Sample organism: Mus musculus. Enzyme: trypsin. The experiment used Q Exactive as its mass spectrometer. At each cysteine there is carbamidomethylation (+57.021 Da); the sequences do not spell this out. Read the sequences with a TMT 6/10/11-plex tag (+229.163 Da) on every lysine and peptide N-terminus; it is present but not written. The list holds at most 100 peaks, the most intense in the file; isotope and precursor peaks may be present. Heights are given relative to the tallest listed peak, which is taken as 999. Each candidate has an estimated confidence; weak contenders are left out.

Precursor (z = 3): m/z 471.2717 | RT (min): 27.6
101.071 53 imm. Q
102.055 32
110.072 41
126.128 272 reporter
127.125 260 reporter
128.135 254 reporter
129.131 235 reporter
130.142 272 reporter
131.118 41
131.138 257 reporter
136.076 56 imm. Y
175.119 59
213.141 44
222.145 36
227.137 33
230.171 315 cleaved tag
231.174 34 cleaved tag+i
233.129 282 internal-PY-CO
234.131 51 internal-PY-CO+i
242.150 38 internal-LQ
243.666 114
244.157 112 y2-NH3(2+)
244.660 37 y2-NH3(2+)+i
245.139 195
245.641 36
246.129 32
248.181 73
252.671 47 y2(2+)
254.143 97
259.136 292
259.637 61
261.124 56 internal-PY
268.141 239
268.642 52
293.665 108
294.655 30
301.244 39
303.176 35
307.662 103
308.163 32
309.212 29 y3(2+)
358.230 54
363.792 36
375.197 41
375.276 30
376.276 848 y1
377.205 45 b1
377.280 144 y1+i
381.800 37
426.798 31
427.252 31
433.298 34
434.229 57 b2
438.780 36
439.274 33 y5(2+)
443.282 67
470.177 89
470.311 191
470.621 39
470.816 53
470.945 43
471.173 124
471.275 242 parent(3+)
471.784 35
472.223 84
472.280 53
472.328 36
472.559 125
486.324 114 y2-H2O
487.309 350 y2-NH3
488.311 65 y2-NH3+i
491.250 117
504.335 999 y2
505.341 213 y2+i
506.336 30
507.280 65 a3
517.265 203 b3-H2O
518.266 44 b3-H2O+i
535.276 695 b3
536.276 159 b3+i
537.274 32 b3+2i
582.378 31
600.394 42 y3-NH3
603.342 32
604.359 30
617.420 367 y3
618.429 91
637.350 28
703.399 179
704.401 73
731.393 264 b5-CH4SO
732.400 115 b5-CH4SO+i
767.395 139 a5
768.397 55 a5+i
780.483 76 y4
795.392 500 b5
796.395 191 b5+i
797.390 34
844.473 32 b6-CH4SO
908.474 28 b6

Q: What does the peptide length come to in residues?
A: Residue count: 8.

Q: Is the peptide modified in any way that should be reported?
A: Yes. What should be reported: oxidation on M1.

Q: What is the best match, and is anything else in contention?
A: {"M[+15.9949]GTPYLQK": "confident, 99%"}

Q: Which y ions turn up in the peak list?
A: y1, y2, y3, y4 and y5.

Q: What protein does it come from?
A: Dynamin-1 (Dnm1, P39053), residues 272 to 279.

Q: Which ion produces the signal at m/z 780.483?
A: The signal at m/z 780.483 corresponds to y4, namely the last 4 residues (YLQK), charge 1+.